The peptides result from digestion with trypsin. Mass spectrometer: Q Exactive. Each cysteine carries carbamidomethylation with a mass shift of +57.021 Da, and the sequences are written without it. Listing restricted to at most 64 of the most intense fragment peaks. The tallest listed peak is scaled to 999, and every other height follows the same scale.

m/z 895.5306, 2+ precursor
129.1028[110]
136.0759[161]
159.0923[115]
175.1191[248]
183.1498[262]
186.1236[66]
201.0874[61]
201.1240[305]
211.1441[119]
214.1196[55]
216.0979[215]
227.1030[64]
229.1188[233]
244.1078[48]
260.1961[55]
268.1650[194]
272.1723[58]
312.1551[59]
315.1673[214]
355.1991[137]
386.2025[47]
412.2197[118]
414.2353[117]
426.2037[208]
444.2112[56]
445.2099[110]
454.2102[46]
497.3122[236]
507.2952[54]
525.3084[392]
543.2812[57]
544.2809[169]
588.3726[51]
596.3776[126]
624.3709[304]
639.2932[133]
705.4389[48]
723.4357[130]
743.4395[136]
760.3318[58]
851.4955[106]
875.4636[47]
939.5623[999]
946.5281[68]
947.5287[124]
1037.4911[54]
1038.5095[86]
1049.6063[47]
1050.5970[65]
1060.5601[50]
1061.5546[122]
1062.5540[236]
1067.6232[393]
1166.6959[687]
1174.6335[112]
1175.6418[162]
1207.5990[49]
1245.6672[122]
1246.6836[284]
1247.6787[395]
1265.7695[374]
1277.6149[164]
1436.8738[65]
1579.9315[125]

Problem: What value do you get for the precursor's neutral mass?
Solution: In daltons, 1789.047, from (m/z − 1.00728) × 2.

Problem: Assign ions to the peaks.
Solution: 175.1191: y1, 743.4395: y7, 939.5623: y9, 1067.6232: y10, 1166.6959: y11, 1265.7695: y12, 1579.9315: y16, 211.1441: b2, 268.1650: b3, 355.1991: b4, 412.2197: b5, 525.3084: b6, 624.3709: b7, 723.4357: b8, 851.4955: b9, 386.2025: y3-NH3, 1049.6063: y10-H2O, 1050.5970: y10-NH3, 507.2952: b6-H2O, 705.4389: b8-H2O, 183.1498: a2, 497.3122: a6, 596.3776: a7, 201.1240: int. LD-CO, 229.1188: int. LD, 315.1673: int. LGSG

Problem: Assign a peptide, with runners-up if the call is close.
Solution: PLGSGLVVQPVGLAVLDR
ID confidence: very high

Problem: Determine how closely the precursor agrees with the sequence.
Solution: Computed m/z 895.5304, giving +0.3 ppm error.